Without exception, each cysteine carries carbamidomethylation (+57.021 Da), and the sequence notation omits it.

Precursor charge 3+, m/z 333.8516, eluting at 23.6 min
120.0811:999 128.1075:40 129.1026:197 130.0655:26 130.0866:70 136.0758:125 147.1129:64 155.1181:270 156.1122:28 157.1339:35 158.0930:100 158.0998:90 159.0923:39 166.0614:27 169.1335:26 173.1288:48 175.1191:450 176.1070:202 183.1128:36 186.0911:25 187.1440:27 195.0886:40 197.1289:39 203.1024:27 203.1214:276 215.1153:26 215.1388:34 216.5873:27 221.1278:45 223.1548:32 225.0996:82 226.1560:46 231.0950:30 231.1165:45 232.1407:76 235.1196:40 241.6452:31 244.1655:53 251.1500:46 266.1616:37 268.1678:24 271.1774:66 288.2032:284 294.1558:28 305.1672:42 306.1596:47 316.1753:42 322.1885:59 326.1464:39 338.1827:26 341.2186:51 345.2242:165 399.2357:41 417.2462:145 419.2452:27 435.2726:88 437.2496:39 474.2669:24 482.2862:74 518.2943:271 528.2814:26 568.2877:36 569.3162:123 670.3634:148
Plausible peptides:
  VMVTSHLGR 99%
Modifications: none
Chemical formula: C42H74N14O12S
Bond coverage: 7 of 8
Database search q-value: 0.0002
Protein match: Phosphoglycerate kinase (pgk, B4EUH8)
Location: 54-62
Taxon: Proteus mirabilis
Measured neutral mass: 998.533 Da
Stretches of unproven order: V1-M2
Annotation: 175.1191 y1; 203.1214 a2; 345.2242 y3; 670.3634 y6; 569.3162 y5; 158.0930 y1-NH3; 232.1407 y2; 482.2862 y4; 231.1165 b2; 326.1464 internal TSH; 241.6452 y4++; 338.1827 internal SHL; 215.1153 y2-NH3

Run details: Organisms in this study: Candida albicans and Proteus mirabilis HI4320. Sample details: strain: HI4320; medium: KBM cell culture medium; treatment: none (unconditioned medium); time: 5 h. Protein digestion was performed with trypsin. Instrument: Q Exactive HF.